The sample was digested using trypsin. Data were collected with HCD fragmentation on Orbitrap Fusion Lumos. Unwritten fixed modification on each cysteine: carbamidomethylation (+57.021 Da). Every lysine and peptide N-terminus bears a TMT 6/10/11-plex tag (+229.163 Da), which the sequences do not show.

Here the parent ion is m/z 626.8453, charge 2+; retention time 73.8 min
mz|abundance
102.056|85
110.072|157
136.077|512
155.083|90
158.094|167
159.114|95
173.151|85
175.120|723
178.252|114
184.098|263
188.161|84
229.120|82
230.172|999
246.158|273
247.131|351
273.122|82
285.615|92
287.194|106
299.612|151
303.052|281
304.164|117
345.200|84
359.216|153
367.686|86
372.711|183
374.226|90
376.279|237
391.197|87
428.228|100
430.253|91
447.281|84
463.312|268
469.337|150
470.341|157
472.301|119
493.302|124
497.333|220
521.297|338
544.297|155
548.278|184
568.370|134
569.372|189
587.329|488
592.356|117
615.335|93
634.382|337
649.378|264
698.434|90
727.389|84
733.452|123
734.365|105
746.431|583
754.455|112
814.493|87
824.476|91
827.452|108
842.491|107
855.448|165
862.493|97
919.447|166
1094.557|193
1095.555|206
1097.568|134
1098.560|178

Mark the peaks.
175.120 y1 +R | 391.197 y3 +TD | 374.226 b2 +SG | 521.297 b3 +F | 634.382 b4 +I | 733.452 b5 +V | 862.493 b6 +E | 158.094 y1-NH3 | 273.122 y2-NH3 | 493.302 a3 | 102.056 imm(E) | 230.172 cleaved tag

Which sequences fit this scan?
SGFIVETDR (high, 99%)